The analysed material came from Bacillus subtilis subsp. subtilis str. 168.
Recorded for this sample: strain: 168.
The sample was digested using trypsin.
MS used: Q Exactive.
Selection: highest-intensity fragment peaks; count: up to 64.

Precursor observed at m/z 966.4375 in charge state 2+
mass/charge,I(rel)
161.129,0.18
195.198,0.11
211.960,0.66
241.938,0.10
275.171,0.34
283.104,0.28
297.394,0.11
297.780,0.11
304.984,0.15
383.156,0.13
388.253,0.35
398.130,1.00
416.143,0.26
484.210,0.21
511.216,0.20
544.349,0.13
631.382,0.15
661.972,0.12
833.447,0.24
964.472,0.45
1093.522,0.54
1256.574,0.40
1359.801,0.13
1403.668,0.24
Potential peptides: no reliable match